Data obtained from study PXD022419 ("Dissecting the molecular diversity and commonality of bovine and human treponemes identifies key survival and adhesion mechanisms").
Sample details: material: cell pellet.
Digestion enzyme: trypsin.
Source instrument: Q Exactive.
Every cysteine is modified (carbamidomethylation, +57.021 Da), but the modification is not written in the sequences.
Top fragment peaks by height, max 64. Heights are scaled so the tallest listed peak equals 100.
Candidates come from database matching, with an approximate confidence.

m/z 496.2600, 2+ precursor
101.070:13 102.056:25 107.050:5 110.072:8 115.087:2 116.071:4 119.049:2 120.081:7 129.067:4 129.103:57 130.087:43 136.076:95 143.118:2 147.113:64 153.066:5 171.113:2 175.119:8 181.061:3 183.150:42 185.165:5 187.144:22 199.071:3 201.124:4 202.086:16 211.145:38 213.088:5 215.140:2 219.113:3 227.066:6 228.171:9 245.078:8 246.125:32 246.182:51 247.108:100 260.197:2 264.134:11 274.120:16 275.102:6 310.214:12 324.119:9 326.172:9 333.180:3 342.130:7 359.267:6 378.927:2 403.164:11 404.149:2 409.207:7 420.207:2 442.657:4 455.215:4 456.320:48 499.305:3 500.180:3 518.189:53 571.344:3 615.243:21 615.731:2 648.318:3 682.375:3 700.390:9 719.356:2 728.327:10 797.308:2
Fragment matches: [(136.076, "Y immonium"), (147.113, "y1+"), (129.103, "y1-H2O+"), (518.189, "b4-H2O+"), (246.182, "y2+"), (456.320, "y4+"), (130.087, "y1-NH3+"), (183.150, "PI-CO internal"), (211.145, "PI internal"), (102.056, "E immonium"), (615.243, "b5-H2O+"), (274.120, "b2-H2O+"), (101.070, "a1+"), (310.214, "PIV internal"), (403.164, "b3-H2O+"), (264.134, "a2+"), (728.327, "b6-H2O+"), (326.172, "DPI internal"), (324.119, "EDP-H2O internal"), (700.390, "y6+"), (228.171, "y2-H2O+"), (245.078, "ED internal"), (342.130, "EDP internal"), (359.267, "y3+"), (227.066, "ED-H2O internal"), (275.102, "b2-NH3+"), (213.088, "DP internal"), (455.215, "EDPI internal"), (571.344, "y5+"), (682.375, "y6-H2O+"), (404.149, "b3-NH3+")]
Possible peptides:
1. QYEDPIVK | high
Calculated monoisotopic mass: 990.5022 Da; Precursor error: +3.3 ppm; Explained intensity: 72%; Bonds covered: 6 of 7; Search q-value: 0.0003; Observed mass: 990.505 Da; Order not fixed by the main ion series: Q1-Y2